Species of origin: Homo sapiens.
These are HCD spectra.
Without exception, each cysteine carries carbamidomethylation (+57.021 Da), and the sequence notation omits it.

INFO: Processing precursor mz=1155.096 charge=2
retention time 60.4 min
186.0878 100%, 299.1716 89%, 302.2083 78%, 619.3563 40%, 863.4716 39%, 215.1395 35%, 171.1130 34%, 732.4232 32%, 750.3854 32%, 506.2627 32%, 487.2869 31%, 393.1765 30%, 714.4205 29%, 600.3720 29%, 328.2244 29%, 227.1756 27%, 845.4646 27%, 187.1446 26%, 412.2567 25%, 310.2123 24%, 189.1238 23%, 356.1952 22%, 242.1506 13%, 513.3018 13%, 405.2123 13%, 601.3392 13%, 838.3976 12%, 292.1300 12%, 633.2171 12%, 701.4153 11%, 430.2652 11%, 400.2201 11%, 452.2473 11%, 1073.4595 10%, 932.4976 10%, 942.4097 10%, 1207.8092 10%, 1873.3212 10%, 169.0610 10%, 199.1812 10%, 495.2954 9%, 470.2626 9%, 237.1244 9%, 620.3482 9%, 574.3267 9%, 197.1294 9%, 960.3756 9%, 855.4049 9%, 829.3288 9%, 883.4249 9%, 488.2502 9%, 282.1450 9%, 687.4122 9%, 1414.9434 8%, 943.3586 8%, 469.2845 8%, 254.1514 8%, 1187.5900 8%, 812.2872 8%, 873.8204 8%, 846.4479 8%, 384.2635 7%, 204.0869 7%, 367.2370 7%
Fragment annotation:
| m/z | ion |
|---|---|
| 189.1238 | y2 |
| 302.2083 | y3 |
| 430.2652 | y4 |
| 487.2869 | y5 |
| 600.3720 | y6 |
| 701.4153 | y7 |
| 227.1756 | b2 |
| 328.2244 | b3 |
| 732.4232 | b6 |
| 863.4716 | b7 |
| 171.1130 | y2-H2O |
| 412.2567 | y4-H2O |
| 470.2626 | y5-NH3 |
| 310.2123 | b3-H2O |
| 601.3392 | b5-H2O |
| 714.4205 | b6-H2O |
| 845.4646 | b7-H2O |
| 846.4479 | b7-NH3 |
| 932.4976 | b8-H2O |
| 199.1812 | a2 |
| 299.1716 | int IGQ |
| 356.1952 | int GQLG |
| 393.1765 | int TYQ |
| 400.2201 | int TIGQ |
| 405.2123 | int YQL |
| 506.2627 | int LTYQ |
Proposed peptides: {"LLTYQLMSSDNNDLTIGQLGL": "firm, 99%"}
Modified residues: none
Elemental formula: C100H165N25O35S
Backbone bonds with an ion: 10 of 20
Precursor neutral mass: 2308.177 Da